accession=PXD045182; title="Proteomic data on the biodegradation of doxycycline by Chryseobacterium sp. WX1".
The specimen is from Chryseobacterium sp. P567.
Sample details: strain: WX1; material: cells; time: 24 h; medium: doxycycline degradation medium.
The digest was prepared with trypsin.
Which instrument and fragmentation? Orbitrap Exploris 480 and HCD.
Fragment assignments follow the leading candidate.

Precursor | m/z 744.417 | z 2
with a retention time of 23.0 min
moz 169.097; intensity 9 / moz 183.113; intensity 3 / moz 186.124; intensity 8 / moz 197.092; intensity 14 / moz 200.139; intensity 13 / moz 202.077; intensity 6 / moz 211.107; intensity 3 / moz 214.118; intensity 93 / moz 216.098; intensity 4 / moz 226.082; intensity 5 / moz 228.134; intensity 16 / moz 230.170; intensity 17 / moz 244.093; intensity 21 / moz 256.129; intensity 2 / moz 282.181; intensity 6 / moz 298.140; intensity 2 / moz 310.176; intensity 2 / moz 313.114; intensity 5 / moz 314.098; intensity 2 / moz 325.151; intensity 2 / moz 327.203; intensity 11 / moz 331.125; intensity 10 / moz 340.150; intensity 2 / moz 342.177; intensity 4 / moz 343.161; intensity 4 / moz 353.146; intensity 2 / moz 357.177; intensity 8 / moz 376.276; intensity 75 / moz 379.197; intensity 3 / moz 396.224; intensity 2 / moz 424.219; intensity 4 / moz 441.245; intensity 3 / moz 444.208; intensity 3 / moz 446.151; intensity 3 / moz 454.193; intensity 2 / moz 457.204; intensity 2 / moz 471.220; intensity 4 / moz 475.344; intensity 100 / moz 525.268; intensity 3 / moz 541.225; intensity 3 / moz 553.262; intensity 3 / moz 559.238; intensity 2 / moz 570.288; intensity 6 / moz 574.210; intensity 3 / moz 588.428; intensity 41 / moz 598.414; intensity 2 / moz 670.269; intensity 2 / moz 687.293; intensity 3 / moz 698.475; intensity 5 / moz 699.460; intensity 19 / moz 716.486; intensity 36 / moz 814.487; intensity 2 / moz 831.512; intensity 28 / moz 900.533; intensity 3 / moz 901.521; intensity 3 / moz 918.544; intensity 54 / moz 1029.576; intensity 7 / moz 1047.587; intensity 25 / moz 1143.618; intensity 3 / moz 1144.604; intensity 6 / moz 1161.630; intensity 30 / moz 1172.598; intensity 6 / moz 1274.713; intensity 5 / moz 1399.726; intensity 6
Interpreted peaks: y1 at 376.276, y2 at 475.344, y3 at 588.428, y4 at 716.486, y5 at 831.512, y6 at 918.544, y7 at 1047.587, y8 at 1161.630, y9 at 1274.713, b2 at 214.118, b3 at 327.203, b4 at 441.245, b5 at 570.288, y4-18 at 698.475, y4-17 at 699.460, y5-17 at 814.487, y6-18 at 900.533, y6-17 at 901.521, y7-18 at 1029.576, y8-18 at 1143.618, y8-17 at 1144.604, b2-17 at 197.092, b3-17 at 310.176, b4-17 at 424.219, b5-17 at 553.262, a2 at 186.124, NI-28 internal at 200.139, NE-28 internal at 216.098, NE-18 internal at 226.082, NI internal at 228.134, NE internal at 244.093, NES-18 internal at 313.114, NES internal at 331.125, NIN internal at 342.177, INE internal at 357.177, INES internal at 444.208, NESD internal at 446.151, NINE internal at 471.220, intact tag at 230.170
Proposed peptides:
1. VNINESDQIVK[TMT6plex] [0.99]
Mods: a TMT 6/10/11-plex tag on K11
Formula: C61[13C]4H111N16[15N]O22
Matched intensity: 89%
Bond coverage: 9 of 10
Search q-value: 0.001
Order not fixed by the main ion series: V1-N2